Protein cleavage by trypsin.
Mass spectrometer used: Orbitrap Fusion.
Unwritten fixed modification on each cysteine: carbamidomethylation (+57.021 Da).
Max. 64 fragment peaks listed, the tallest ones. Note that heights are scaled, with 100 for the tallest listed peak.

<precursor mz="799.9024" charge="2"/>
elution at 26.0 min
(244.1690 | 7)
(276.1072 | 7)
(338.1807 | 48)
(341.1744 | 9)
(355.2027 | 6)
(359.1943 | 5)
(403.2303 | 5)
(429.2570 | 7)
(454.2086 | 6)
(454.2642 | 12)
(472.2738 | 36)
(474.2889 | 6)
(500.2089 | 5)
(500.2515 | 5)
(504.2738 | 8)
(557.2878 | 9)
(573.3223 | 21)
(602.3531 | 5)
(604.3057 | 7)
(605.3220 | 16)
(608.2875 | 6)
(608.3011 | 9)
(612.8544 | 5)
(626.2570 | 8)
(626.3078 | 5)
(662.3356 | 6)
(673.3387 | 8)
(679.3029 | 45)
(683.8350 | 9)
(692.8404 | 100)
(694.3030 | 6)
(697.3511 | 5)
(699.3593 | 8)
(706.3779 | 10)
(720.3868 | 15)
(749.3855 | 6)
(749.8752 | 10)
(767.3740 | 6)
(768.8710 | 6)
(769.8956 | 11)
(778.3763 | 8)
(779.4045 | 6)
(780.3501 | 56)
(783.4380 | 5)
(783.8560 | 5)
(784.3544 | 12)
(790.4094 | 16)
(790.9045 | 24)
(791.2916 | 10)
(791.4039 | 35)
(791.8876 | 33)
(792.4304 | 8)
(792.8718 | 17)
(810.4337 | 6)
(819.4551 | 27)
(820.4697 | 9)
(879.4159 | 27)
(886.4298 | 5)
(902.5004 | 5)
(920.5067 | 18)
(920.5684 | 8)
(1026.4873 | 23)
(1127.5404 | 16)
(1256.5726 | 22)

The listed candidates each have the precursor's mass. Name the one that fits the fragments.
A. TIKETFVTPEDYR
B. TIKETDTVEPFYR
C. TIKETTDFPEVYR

Candidate A. The counts of b and y ions that match are 14 for A, 8 for B and 8 for C.

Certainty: 0.99
Marked peaks:
y2 338.1807
KET internal 359.1943
b4-H2O 454.2642
b4 472.2738
b5 573.3223
y5 679.3029
y11-H2O++ 683.8350
y11++ 692.8404
b6 720.3868
y12++ 749.3855
y6 780.3501
precursor-H2O++ 790.9045
precursor-H2O++ M+1 791.4039
b7 819.4551
y7 879.4159
b8-H2O 902.5004
b8 920.5067
y8 1026.4873
y9 1127.5404
y10 1256.5726